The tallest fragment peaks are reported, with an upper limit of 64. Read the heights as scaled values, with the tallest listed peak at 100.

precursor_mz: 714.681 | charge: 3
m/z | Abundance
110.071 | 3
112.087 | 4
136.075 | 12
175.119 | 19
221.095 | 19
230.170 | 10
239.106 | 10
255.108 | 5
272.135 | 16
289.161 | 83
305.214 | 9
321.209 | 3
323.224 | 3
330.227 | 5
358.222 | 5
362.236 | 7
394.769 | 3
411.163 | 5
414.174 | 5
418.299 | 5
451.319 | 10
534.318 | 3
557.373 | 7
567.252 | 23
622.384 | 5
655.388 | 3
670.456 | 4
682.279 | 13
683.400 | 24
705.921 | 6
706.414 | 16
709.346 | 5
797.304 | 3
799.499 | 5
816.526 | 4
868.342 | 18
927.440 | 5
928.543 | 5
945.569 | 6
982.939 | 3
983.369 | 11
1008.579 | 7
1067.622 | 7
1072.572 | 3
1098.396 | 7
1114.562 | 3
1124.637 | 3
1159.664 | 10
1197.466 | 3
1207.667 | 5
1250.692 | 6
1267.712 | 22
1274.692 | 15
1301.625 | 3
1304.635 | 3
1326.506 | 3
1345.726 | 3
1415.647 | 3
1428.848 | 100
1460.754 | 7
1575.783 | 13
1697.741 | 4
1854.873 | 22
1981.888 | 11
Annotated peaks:
175.119,y1
289.161,y2
567.252,y4
682.279,y5
797.304,y6
868.342,y7
983.369,y8
1098.396,y9
1197.466,y10
1326.506,y11
418.299,b1
816.526,b4
945.569,b5
1159.664,b7
1274.692,b8
1345.726,b9
1460.754,b10
1575.783,b11
927.440,b13^2+
272.135,y2-17
557.373,b2-17
670.456,b3-17
799.499,b4-17
928.543,b5-17
112.087,immonium R-17
136.075,immonium Y
305.214,cleaved tag
Sequences that fit:
1. [TMTpro]-IRLEEVDDADDYDNR 0.99
Modified residues: a TMTpro tag on the N-terminus
Monoisotopic mass: 2141.0197 Da
Backbone bonds with an ion: 11 of 14
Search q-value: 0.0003
Taxon: Mus musculus
Neutral mass: 2141.021 Da

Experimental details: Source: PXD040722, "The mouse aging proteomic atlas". Source organism: Mus musculus. Sample details: strain: C57BL/6J; genotype: wild type; mixed in run: ages 6, 15, 24 and 30 months. Digestion enzyme: trypsin. Data were collected on Orbitrap Fusion Lumos.